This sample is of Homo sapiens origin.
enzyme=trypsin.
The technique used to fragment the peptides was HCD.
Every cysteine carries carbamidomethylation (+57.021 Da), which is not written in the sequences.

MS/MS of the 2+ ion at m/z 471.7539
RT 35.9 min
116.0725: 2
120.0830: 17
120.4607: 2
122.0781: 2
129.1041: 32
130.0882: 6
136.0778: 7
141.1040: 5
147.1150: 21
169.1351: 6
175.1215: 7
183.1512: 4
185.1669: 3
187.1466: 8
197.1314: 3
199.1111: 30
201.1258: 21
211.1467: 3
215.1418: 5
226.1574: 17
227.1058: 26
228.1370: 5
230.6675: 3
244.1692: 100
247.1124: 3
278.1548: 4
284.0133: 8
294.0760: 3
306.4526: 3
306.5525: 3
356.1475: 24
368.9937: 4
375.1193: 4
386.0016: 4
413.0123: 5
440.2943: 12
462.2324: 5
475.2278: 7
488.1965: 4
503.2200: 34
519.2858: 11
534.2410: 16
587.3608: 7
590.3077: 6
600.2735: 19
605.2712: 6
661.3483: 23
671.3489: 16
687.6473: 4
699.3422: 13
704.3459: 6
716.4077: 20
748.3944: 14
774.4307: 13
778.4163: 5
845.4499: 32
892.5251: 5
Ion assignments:
* 120.0830 = F immonium
* 129.1041 = y1-H2O
* 130.0882 = y1-NH3
* 147.1150 = y1
* 169.1351 = internal-PV-CO
* 197.1314 = internal-PV
* 199.1111 = a2
* 226.1574 = y2-H2O
* 227.1058 = b2
* 244.1692 = y2
* 356.1475 = b3
* 440.2943 = y4
* 475.2278 = a4
* 503.2200 = b4
* 587.3608 = y5
* 600.2735 = b5
* 671.3489 = a6
* 699.3422 = b6
* 716.4077 = y6
* 845.4499 = y7
Proposed peptide: PEEFPVPK, 0.99
Modified residues: none
Calculated monoisotopic mass: 941.4858 Da
Intensity explained: 65%
Bond coverage: 7 of 7